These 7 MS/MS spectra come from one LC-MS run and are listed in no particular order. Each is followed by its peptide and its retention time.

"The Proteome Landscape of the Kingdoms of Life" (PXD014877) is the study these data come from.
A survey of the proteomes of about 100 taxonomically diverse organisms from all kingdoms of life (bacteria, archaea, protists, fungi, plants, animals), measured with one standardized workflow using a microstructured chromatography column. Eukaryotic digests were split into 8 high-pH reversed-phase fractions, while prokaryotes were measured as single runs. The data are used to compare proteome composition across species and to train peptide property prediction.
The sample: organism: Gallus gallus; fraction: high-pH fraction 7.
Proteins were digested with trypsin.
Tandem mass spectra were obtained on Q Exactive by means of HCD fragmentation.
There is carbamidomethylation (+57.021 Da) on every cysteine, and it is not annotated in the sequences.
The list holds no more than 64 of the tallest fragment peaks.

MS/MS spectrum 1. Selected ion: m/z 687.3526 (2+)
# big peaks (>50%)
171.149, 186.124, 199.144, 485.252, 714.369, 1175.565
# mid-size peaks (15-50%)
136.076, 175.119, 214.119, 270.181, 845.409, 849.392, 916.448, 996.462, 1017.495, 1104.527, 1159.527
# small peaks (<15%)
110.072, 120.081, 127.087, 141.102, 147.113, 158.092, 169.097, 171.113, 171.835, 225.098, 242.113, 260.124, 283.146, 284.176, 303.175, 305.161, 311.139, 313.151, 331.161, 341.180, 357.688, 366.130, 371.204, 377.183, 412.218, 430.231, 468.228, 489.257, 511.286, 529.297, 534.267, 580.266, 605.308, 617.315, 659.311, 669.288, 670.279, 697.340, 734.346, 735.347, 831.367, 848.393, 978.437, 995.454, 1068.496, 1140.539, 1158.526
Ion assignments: y5 714.37, y10 1175.57, a2 171.15, b2 199.14, y6 845.41, y7 916.45, y9 1104.53, y8 1017.50, y1 175.12, b3 270.18, int. AST-H2O 242.11, y5-NH3 697.34, y3 489.26, b6 529.30, b6-H2O 511.29, int. AST 260.12, y2 303.18, int. VA 171.11, y4 617.32, int. ASTA 331.16, y1-NH3 158.09
Candidate sequences:
- VVASTAMPQWQR - confident
Retention time: 90.6 min

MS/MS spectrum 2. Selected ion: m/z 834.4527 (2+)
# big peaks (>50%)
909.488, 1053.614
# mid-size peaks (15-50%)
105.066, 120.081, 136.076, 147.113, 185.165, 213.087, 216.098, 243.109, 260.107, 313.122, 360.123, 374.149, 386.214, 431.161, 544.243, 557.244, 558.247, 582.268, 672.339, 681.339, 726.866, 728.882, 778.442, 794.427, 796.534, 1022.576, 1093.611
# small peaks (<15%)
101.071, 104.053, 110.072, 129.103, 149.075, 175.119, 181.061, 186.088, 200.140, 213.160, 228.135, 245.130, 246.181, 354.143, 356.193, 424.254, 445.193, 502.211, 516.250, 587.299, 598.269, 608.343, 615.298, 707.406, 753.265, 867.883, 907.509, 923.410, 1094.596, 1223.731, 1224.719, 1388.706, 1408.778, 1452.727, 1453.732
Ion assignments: y9 1053.61, b2 260.11, int. NAG 243.11, int. PCPQVV 681.34, y7 796.53, y1 147.11, b3 374.15, imm. M 104.05, y11 1223.73, b6-NH3 598.27, b6 615.30, y1-H2O 129.10, b5 502.21, int. PQVV 424.25, int. NAGI 356.19, y13 1408.78, a6 587.30, b4 445.19, imm. Q 101.07
Candidate sequences:
- MQNAGIPCPQVVILK - confident
Further peaks fit a co-eluting peptide: SQPDM(+15.99)AIMAVNTFVK/2 at m/z 834.41, with b2 216.10, y2 246.18, y5 608.34, y8 909.49, y9 1022.58, y10 1093.61, y13 1452.73
Retention time: 143.8 min

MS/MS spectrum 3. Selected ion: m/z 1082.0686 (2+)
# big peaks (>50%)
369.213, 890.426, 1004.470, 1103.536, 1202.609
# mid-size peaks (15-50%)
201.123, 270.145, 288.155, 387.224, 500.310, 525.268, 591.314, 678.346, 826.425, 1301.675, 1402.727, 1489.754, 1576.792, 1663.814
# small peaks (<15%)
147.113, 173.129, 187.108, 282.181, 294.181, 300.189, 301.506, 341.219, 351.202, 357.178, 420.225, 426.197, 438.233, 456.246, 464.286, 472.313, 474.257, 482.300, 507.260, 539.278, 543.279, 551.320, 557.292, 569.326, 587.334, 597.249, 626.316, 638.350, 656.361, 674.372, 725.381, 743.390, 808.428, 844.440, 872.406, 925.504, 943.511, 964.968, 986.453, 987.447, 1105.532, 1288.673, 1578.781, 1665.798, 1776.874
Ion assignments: y8 890.43, y9 1004.47, y11 1202.61, y10 1103.54, b4-H2O 369.21, y5 591.31, y16 1663.81, y6 678.35, b3-H2O 270.15, y12 1301.68, b4 387.22, y15 1576.79, y13 1402.73, y14 1489.75, b2 201.12, b3 288.16, b5 500.31, b10-H2O 943.51, b7-H2O 656.36, b5-H2O 482.30, y9-NH3 987.45, a2 173.13, b8-H2O 743.39, b6-H2O 569.33, y2 294.18, b9-H2O 844.44, y1 147.11, int. SV 187.11, b7 674.37, a5 472.31, int. LSV 300.19, int. LSV-H2O 282.18, int. PDSPEA 597.25, int. VNPD 426.20, y9-H2O 986.45
Candidate sequences:
- SLSVLSSSTVVVNPDSPEAFK - fairly confident
Retention time: 151.7 min

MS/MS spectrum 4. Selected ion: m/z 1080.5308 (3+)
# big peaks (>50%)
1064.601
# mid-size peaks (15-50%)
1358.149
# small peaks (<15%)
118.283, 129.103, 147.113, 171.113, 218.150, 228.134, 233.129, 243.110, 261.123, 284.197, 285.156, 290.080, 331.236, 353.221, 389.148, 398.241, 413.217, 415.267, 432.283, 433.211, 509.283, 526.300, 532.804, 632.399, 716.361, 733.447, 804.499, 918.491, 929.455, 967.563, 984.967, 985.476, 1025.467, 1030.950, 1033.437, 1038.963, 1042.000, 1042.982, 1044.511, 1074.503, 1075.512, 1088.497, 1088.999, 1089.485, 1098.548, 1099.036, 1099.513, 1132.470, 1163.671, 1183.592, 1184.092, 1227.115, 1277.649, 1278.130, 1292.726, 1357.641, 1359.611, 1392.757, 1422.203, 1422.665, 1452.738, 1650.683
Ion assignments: y10 1064.60, y24^2+i 1358.15, y10^2 532.80, y11 1163.67, b4 398.24, y24^2 1357.64, b18^2 1038.96, b19^2+i 1089.00, y7 733.45, y13 1452.74, int. NQ 243.11, b5 526.30, y21^2+i 1184.09, y4 432.28, y17^2+i 985.48, y22^2 1227.12, b2 171.11, y2 218.15, y6 632.40, y12 1292.73, b3 284.20, int. GLN 285.16, b19^2 1088.50, y18^2 1042.00, int. LN 228.13, y19^2 1098.55, y3 331.24, int. CE 290.08, int. PY-CO 233.13, int. PY 261.12, y17^2 984.97, int. PYAT 433.21, y21^2 1183.59, int. CEV 389.15, int. GLNQ 413.22, y1-H2O 129.10, b10 1044.51, y1 147.11
Candidate sequences:
- LGLNQCTSGIINHDTYCEVPYATSLTLAK - confident
Retention time: 160.2 min

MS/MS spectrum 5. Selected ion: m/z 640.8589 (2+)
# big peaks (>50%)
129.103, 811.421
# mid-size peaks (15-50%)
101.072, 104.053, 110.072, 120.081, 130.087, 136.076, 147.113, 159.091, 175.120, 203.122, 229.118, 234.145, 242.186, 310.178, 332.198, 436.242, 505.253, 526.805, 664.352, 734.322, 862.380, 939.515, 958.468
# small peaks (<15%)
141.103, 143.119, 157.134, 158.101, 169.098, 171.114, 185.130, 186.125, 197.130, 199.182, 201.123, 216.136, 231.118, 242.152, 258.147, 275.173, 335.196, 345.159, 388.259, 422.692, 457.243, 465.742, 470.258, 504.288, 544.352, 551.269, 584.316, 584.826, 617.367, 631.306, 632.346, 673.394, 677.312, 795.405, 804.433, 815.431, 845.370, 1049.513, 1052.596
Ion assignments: y1-H2O 129.10, y7 811.42, y1 147.11, imm. F 120.08, y1-NH3 130.09, y2 234.15, b2 229.12, y9^2 526.81, y6 664.35, y8 939.52, y4 436.24, y5 551.27, y10^2 584.32, y8^2 470.26, a2 201.12, b5 617.37, parent-NH3^2 632.35, y9 1052.60, y2-H2O 216.14, y3 335.20
Candidate sequences:
- IDLKFIDTTSK - confident
Retention time: 113.7 min

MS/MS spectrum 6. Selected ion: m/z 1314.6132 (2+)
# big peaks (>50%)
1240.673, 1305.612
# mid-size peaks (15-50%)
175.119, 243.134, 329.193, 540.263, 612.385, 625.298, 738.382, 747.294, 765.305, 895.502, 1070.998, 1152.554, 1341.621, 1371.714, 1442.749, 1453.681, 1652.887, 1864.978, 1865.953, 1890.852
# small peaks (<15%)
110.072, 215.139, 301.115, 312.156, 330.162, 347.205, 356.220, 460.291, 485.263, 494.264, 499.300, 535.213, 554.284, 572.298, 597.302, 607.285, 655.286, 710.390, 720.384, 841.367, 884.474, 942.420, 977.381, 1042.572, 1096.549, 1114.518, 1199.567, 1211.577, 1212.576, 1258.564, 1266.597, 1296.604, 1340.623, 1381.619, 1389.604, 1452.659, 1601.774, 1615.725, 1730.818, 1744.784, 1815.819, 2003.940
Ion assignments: parent-H2O^2 1305.61, y9 1152.55, y1 175.12, b2 243.13, y4 540.26, y5 655.29, y13 1615.73, y6 841.37, y12 1452.66, y10 1266.60, y11 1381.62, y7 942.42, y15 1815.82, b5-H2O 554.28, y14 1744.78, a2 215.14, int. ADN 301.12, b8 884.47, b5 572.30, b4 485.26, b3 356.22
Candidate sequences:
- EILESLQAEYADNPLTWDYMAR - confident
Retention time: 174.3 min

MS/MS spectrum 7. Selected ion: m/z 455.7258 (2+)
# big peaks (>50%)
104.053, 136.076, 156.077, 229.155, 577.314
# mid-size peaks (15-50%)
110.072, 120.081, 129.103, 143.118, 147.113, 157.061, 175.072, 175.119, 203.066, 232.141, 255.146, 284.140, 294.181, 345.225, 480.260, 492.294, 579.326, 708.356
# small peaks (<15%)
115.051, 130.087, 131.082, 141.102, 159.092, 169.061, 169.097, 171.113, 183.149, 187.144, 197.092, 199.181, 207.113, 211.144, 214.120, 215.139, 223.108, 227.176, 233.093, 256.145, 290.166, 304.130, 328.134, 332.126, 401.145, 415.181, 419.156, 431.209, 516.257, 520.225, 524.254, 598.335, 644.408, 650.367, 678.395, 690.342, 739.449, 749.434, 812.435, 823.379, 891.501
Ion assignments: imm. Y 136.08, imm. F 120.08, y3 345.23, y2 232.14, y5 579.33, y4 492.29, y1 175.12, y5^2 290.17, b4-H2O 401.15, a3 304.13, b4 419.16, b3 332.13, b2 169.06
Candidate sequences:
- (-17.03)-QGYSFLGR - confident
Retention time: 112.4 min